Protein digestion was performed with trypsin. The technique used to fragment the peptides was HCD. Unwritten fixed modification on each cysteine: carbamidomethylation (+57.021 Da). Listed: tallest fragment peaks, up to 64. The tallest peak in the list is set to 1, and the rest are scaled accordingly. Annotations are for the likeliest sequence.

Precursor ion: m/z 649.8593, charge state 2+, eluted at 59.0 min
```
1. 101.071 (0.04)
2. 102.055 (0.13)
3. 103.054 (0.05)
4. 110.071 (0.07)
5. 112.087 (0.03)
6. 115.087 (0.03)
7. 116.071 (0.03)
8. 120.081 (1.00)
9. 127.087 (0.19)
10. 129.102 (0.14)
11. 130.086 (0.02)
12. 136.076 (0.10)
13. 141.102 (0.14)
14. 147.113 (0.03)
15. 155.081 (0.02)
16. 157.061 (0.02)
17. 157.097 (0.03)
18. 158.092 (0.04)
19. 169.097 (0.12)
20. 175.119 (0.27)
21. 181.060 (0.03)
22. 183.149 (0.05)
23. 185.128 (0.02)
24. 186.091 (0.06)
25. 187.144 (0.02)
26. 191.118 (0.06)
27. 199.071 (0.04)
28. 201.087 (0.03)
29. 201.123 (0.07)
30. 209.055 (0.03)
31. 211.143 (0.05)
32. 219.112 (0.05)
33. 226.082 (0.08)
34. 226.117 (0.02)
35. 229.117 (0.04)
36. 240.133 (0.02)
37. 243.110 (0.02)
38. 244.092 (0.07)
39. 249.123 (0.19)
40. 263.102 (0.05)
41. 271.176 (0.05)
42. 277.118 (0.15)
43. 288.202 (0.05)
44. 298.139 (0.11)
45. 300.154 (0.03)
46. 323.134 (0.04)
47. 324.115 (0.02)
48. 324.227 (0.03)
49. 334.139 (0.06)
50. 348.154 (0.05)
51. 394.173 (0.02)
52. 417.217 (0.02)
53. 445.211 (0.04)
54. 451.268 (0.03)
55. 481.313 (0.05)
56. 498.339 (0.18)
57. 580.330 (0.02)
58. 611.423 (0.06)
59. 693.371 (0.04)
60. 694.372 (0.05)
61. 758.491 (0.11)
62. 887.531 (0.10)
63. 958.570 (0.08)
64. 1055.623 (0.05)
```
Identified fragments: 175.119: y1 +R, 288.202: y2 +L, 498.339: y4 +PI, 611.423: y5 +I, 758.491: y6 +F, 887.531: y7 +E, 958.570: y8 +A, 1055.623: y9 +P, 244.092: b2 +EN, 158.092: y1-NH3, 271.176: y2-NH3, 481.313: y4-NH3, 226.082: b2-H2O, 323.134: b3-H2O, 324.115: b3-NH3, 394.173: b4-H2O, 102.055: a1, 141.102: internal-PA-CO, 169.097: internal-PA, 183.149: internal-IP-CO, 201.087: internal-AE, 211.143: internal-IP, 249.123: internal-EF-CO, 277.118: internal-EF, 298.139: internal-PAE, 324.227: internal-IPI, 348.154: internal-AEF, 112.087: imm. R-NH3, 120.081: imm. F
Interpretation: ENPAEFIPILR, 0.99
PTMs: none
Chemical formula: C60H95N15O17
Mass error: +0.8 ppm
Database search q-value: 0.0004
Measured neutral mass: 1297.704 Da
Order taken from the database: E1-N2, P8-I9